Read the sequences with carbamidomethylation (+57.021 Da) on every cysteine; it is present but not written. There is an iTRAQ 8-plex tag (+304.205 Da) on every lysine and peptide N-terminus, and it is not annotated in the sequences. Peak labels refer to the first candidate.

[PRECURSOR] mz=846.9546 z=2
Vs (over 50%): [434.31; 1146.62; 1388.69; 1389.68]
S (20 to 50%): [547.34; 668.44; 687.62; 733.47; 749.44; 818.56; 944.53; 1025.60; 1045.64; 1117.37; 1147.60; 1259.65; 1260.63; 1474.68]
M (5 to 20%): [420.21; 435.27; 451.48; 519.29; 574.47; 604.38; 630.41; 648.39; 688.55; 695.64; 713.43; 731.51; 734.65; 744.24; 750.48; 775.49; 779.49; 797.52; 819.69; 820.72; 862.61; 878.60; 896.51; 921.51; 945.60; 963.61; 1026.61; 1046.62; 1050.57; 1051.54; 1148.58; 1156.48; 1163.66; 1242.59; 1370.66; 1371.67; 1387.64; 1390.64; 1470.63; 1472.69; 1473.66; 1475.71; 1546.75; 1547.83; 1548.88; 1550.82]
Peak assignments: 451.48 = y1; 668.44 = y3; 797.52 = y4; 944.53 = y5; 1045.64 = y6; 1146.62 = y7; 1259.65 = y8; 434.31 = b1; 547.34 = b2; 648.39 = b3; 749.44 = b4; 896.51 = b5; 1025.60 = b6; 1242.59 = b8; 779.49 = y4-H2O; 630.41 = b3-H2O; 731.51 = b4-H2O; 878.60 = b5-H2O; 435.27 = b1 isotope; 750.48 = b4 isotope; 945.60 = y5 isotope; 1026.61 = b6 isotope; 1046.62 = y6 isotope; 1147.60 = y7 isotope; 1260.63 = y8 isotope
Possible sequences:
* EITTFEGCK (confidence 0.99)
Modified residues: only the fixed ones
Chemical formula: C60[13C]14H121N17[15N]2O23S
Calculated monoisotopic mass: 1691.9014 Da
Precursor mass error: -4.0 ppm
Intensity explained: 51%
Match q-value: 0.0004
From protein: RNA binding motif protein 28 (Rbm28, D4A5K7)
Position in protein: 45-53
Precursor neutral mass: 1691.895 Da
Order not fixed by the main ion series: G7-C8

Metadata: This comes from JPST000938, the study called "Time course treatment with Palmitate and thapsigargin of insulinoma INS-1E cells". organism=Rattus rattus. Sample conditions: material: INS-1E insulinoma cells; strain: INS-1E. The digestion used trypsin. The instrument was LTQ Orbitrap Velos, and the fragmentation method was CID. Fragment tolerance: 0.5 m/z.